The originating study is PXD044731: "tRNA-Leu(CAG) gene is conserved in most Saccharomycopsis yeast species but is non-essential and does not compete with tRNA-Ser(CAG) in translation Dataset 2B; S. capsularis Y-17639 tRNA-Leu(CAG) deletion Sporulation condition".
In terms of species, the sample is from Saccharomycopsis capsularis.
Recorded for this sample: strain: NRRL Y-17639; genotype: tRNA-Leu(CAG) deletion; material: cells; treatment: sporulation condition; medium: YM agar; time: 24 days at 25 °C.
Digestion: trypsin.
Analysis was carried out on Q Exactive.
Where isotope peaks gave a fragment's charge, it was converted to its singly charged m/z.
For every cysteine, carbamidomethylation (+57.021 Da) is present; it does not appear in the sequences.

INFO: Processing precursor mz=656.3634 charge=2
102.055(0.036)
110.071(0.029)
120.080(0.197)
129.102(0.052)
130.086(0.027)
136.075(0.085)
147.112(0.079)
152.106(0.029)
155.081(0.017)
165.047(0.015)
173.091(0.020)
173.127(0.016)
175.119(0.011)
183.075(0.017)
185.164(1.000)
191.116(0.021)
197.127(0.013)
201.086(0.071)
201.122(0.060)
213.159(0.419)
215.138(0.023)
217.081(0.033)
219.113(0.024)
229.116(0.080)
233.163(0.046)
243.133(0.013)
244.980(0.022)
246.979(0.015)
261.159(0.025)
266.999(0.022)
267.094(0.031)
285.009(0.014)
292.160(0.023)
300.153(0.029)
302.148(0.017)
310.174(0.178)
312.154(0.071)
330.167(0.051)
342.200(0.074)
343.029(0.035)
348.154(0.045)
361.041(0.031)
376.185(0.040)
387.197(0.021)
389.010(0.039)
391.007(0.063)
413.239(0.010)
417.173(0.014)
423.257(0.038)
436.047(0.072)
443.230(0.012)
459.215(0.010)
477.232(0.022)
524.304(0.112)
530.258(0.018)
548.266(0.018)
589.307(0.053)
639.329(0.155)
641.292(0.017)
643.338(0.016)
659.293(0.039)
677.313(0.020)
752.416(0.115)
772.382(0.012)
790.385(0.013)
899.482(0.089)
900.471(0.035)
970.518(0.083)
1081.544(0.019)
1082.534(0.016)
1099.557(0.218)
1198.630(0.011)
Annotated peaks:
147.112,y1
310.174,y2
423.257,y3
524.304,y4
639.329,y5
752.416,y6
899.482,y7
1198.630,y10
413.239,b4
129.102,y1-H2O
130.086,y1-NH3
300.153,int(IEG)
376.185,int(FID)
477.232,int(FIDT)
102.055,imm E
120.080,imm F
136.075,imm Y
Sequences that fit:
1) IIEGFIDTLYK - 99%
Modifications: none
Formula: C63H98N12O18
Theoretical neutral mass: 1310.7122 Da
Precursor error: +0.0 ppm
Explained intensity: 28%
Bond coverage: 8 of 10
From protein: sphinganine-1-phosphate aldolase (DASC09_036950, A0AAV5QN70)
Residues: 564-574
Neutral mass: 1310.712 Da